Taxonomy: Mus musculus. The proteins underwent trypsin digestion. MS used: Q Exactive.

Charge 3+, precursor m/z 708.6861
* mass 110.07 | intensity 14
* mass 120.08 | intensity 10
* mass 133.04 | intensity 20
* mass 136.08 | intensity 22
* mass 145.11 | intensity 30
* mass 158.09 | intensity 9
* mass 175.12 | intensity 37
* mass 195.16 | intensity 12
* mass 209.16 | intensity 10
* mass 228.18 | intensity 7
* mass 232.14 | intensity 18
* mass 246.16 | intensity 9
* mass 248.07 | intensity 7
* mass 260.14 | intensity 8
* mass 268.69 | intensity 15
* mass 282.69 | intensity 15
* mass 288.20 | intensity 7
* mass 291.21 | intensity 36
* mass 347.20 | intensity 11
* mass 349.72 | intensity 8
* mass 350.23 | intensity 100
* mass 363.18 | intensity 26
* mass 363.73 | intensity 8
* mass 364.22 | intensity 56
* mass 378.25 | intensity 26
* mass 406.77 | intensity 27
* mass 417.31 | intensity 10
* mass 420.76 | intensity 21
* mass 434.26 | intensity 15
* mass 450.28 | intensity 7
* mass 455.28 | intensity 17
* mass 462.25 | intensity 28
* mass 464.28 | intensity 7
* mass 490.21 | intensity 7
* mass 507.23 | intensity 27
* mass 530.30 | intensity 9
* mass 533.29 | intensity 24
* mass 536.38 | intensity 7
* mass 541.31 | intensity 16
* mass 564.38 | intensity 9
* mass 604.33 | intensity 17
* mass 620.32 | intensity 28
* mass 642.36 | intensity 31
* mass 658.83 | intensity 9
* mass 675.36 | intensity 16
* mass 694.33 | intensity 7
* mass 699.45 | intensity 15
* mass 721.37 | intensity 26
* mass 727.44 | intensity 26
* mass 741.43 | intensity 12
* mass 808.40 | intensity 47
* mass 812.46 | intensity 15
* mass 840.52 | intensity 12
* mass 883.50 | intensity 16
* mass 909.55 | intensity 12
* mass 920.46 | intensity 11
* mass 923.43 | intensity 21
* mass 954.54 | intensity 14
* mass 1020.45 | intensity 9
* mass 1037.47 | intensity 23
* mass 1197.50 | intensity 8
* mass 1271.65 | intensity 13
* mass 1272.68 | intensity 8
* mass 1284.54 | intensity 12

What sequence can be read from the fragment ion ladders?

The uncharged mass of the precursor at m/z 708.6861 (3+) is 2123.036 Da.

In the y series, reading runs from the C-terminus and begins at water plus a proton (19.018):
y1 175.12: +156.10 = R
y2 246.16: +71.04 = A
y3 347.20: +101.04 = T
y4 507.23: +160.03 = C(+57.02)
y5 620.32: +113.09 = L/I
y6 721.37: +101.05 = T
y7 808.40: +87.03 = S
y8 923.43: +115.03 = D
y9 1037.47: +114.04 = N
y10 1197.50: +160.03 = C(+57.02)
y11 1284.54: +87.04 = S
From: last y ion; to: whole peptide (MH+); difference: 839.50 = a gap (residues unknown)

b ions: N-terminus first, starting mass one proton (1.007):
b1 417.31: +416.30 = K(+144.10) with the terminal +144.10
b2 564.38: +147.07 = F
b3 727.44: +163.06 = Y
b4 840.52: +113.08 = L/I

The assignment is [+144.1021]-K[+144.1021]FYLSC[+57.0215]NDSTLC[+57.0215]TAR, and calculation gives its mass as 2123.038 Da. The mass differences alone cannot distinguish L from I.

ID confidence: 0.99
Ions assigned:
  175.12 y1 +R
  246.16 y2 +A
  347.20 y3 +T
  507.23 y4 +C[+57.0215]
  620.32 y5 +L
  721.37 y6 +T
  808.40 y7 +S
  923.43 y8 +D
  1037.47 y9 +N
  1197.50 y10 +C[+57.0215]
  1284.54 y11 +S
  417.31 b1 +[+144.1021]-K[+144.1021]
  209.16 b1++
  564.38 b2 +F
  282.69 b2++
  727.44 b3 +Y
  364.22 b3++
  840.52 b4 +L
  420.76 b4++
  464.28 b5++ +S
  658.83 b8++ +C[+57.0215]ND
  158.09 y1-NH3
  490.21 y4-NH3
  1020.45 y9-NH3
  909.55 b5-H2O
  455.28 b5-H2O++
  536.38 a2
  699.45 a3
  248.07 internal-SC[+57.0215]
  120.08 Imm-F
  133.04 Imm-C(cam)
  136.08 Imm-Y
  145.11 whole tag